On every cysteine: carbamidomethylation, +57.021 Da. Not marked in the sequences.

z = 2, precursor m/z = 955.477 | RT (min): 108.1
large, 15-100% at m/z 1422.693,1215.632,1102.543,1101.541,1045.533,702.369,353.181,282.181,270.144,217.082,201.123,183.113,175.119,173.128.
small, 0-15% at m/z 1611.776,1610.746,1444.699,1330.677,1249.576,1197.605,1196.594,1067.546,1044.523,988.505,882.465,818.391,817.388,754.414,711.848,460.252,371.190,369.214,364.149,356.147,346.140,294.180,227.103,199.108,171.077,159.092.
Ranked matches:
* VTVSTPEENAQFLEAFK (very high)
Elemental formula: C86H132N20O29; Calculated mass: 1908.9469 Da; Bonds covered: 7 of 16; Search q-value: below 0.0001; From protein: Histidinol-phosphate aminotransferase (hisC, Q1LIA7); Location: 345-361; Taxon: Cupriavidus metallidurans; Observed mass: 1908.939 Da
Fragment ions: a2 at 173.128, b2-H2O at 183.113, b2 at 201.123, b3-H2O at 282.181, y2 at 294.180, internal-PEE at 356.147, b4-H2O at 369.214, internal-AQFL at 460.252, y12^2 at 711.848, y6 at 754.414, y7 at 882.465, y9 at 1067.546, y10 at 1196.594, y10 13C at 1197.605, y12 at 1422.693
Probably mixed in: TDFTDNIGGGIDNWNLR, 2+, precursor 954.45. Ions: y1 at 175.119, b2 at 217.082, b3 at 364.149, y5 at 702.369, y9 at 1044.523, y10 at 1101.541

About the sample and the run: Sample organism: Cupriavidus metallidurans CH34. Sample details: medium: Tris-buffered mineral salt medium with sodium gluconate. Proteins were cut into peptides with trypsin. Which instrument and fragmentation? Orbitrap Exploris 480 and HCD.